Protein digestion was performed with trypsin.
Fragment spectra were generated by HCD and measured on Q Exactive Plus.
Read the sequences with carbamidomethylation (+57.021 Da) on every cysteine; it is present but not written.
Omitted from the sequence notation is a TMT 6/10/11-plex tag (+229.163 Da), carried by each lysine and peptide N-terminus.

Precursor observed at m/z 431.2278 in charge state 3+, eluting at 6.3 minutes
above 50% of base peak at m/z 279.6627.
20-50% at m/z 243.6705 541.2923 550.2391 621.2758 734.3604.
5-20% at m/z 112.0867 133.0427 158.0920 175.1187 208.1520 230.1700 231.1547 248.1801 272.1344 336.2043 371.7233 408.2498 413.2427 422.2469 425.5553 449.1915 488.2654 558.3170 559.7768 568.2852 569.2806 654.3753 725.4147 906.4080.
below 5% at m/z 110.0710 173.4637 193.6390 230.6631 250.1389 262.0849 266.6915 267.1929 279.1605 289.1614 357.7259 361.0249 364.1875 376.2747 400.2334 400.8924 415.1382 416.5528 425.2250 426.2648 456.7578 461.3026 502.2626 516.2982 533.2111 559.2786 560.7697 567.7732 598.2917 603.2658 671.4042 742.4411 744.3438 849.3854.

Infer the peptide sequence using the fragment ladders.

The precursor, m/z 431.2278 with charge state 3+, has neutral mass 1290.662 Da.

The y series goes from the C-terminus, and its starting value is water plus a proton (19.018):
y1 175.1187: +156.1009 = R
y2 289.1614: +114.0427 = N
y3 449.1915: +160.0301 = C(+57.02)
y4 550.2391: +101.0476 = T
y5 621.2758: +71.0367 = A
y6 734.3604: +113.0846 = L/I
y7 849.3854: +115.0250 = D
y8 906.4080: +57.0226 = G
Difference between MH+ and the last y ion: 385.26 = R with the terminal +229.16

Series: b; read from: N-terminus; start: a proton (1.007):
b? 558.3170: +557.3097 = a gap (residues unknown)
b? 671.4042: +113.0872 = L/I
b? 742.4411: +71.0369 = A

RGDIATCNR is the matched peptide, and its calculated mass is 1290.667 Da. Note that the steps do not separate L from I.

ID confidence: 0.99
Fragment ions: b3^2+ 279.6627 | b3-NH3 541.2923 | y6 734.3604 | y4 550.2391 | y5 621.2758 | y1 175.1187 | y3 449.1915 | b4-NH3 654.3753 | b5^2+ 371.7233 | b6^2+ 422.2469 | tag ion 230.1700 | imm. R-NH3 112.0867 | imm. C(cam) 133.0427 | y2-NH3 272.1344 | b8^2+ isotope 559.7768 | p-NH3^3+ 425.5553 | y1-NH3 158.0920 | b3 558.3170 | b6-H2O^2+ 413.2427 | b5-NH3 725.4147 | b4^2+ 336.2043 | y8 906.4080 | b8^2+ 559.2786 | y2 289.1614 | b1^2+ 193.6390 | y4-NH3 533.2111 | b5 742.4411 | b7^2+ 502.2626 | y5-H2O 603.2658 | p-H2O^3+ 425.2250 | b4 671.4042 | b2-NH3 426.2648 | internal TC 262.0849 | y7 849.3854